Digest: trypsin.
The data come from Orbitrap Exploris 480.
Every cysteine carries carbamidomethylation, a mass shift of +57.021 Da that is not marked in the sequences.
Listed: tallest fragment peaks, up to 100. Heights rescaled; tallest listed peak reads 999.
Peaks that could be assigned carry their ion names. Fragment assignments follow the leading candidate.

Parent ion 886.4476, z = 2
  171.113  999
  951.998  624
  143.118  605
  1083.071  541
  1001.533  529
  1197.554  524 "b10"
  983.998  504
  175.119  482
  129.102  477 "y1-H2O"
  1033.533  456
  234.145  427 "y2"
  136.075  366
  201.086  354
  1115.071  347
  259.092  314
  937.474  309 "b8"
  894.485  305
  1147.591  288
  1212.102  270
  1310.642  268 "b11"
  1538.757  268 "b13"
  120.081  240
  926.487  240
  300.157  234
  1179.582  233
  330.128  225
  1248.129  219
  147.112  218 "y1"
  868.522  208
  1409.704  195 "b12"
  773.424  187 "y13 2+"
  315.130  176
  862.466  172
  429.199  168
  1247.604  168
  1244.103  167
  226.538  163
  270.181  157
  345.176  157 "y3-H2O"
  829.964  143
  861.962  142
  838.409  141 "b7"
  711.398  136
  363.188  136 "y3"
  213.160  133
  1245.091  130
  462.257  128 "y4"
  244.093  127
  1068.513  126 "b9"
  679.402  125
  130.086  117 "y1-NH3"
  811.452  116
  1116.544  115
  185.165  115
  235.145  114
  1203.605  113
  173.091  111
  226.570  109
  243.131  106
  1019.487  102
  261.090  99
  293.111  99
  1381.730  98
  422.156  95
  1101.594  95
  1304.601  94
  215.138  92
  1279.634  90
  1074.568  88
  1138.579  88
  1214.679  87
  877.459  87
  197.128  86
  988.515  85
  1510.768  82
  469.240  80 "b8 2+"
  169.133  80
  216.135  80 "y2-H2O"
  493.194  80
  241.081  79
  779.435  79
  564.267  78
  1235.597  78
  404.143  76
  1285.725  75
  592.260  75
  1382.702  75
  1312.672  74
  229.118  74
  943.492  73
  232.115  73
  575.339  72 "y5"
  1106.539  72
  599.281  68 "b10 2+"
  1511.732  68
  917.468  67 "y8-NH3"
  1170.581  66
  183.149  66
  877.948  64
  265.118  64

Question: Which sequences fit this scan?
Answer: [Gln->pyro-Glu]-QDIRNEVVMEIVESK (confidence 99%)

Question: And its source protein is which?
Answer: Trigger factor (Ferpe_1386, H9UD67), residues 407 to 421.

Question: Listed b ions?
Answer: b7, b8, b9, b10, b11, b12 and b13.

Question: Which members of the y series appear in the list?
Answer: y1, y2, y3, y4, y5 and y13.